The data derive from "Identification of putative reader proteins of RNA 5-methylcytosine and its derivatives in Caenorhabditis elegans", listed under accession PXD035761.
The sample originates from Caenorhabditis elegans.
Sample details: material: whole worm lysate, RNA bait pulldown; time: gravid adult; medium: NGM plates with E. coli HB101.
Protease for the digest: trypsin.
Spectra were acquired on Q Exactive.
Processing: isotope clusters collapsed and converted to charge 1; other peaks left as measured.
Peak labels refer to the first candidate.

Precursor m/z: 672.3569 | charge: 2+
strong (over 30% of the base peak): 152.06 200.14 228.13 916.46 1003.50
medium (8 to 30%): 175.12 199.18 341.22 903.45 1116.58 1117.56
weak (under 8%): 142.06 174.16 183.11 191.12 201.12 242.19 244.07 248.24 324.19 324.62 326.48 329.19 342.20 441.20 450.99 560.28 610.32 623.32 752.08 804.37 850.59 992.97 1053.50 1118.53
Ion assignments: y1 +R at 175.12, y3 +PG at 329.19, y8 at 916.46, y9 +S at 1003.50, y10 +L at 1116.58, b2 +NL at 228.13, b3 +L at 341.22, b3-NH3 at 324.19, a2 at 200.14, int(LS-H2O) at 183.11, int(LS) at 201.12
Match: NLLSPSQQFPGR
Match confidence: probable, 90%
Alternatives: none found
PTMs: none
Formula: C59H94N18O18
Precursor mass error: -0.1 ppm
Bonds covered: 5 of 11
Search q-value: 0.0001
Protein's organism: Caenorhabditis elegans